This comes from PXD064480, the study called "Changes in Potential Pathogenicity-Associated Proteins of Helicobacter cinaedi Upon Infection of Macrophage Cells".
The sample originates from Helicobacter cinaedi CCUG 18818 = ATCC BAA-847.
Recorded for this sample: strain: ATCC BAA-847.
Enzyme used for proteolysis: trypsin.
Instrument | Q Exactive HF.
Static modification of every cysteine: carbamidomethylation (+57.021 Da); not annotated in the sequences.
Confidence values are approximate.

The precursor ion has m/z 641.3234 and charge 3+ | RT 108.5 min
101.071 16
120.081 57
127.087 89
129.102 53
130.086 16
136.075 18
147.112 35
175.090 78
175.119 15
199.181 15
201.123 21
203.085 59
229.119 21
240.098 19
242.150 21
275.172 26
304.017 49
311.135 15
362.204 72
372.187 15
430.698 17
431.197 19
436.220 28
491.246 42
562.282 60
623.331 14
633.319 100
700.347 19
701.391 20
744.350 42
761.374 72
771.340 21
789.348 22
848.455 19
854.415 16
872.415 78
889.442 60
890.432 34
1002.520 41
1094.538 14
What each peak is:
* 633.319 = y7
* 175.090 = a2
* 872.415 = y9-NH3
* 761.374 = y8
* 362.204 = y4
* 889.442 = y9
* 562.282 = y6
* 203.085 = b2
* 129.102 = y1-H2O
* 491.246 = y5
* 744.350 = y8-NH3
* 1002.520 = y10
* 147.112 = y1
* 436.220 = y9-H2O 2+
* 275.172 = y3
* 789.348 = b8-H2O
* 229.119 = internal LD
* 242.150 = internal IQ
* 201.123 = y2-NH3
* 431.197 = b4
* 101.071 = imm. Q
* 130.086 = y1-NH3
* 372.187 = y8-H2O 2+
Interpretation: AMLDSTTSLIQQAAESGAK
P(correct): 99%
Modifications: none | Chemical formula: C79H136N22O31S | Share of listed intensity explained: 69% | Bond coverage: 11 of 18